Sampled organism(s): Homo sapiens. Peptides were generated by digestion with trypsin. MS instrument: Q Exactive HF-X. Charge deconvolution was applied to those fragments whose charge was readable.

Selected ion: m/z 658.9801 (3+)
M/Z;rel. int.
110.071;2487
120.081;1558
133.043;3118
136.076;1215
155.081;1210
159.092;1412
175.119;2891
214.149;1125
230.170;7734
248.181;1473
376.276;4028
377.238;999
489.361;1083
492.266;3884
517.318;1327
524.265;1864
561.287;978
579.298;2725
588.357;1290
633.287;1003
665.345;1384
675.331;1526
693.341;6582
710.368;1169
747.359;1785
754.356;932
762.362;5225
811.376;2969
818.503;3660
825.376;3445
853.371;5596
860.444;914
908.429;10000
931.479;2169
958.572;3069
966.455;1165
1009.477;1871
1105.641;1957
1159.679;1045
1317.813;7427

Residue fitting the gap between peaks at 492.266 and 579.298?
The step is 87.032; serine (S) has residue mass 87.032 and matches it.

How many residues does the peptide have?
Number of residues: 15.

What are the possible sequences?
* (tmt)-FDSNC(cam)ITPGTEFMAR (99%)

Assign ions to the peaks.
120.081 is imm. F | 133.043 is imm. C(cam) | 155.081 is int PG | 175.119 is y1 | 230.170 is intact tag | 377.238 is b1 | 492.266 is b2 | 524.265 is y4 | 561.287 is b3-H2O | 579.298 is b3 | 633.287 is y11-NH3^2 | 665.345 is a4 | 675.331 is b4-H2O | 693.341 is b4 | 754.356 is y6 | 811.376 is y7 | 825.376 is a5 | 853.371 is b5 | 908.429 is y8 | 966.455 is b6 | 1009.477 is y9

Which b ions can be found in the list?
b1, b2, b3, b4, b5 and b6.

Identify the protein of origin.
5'-3' exoribonuclease 1 (XRN1, Q8IZH2), residues 128 to 142.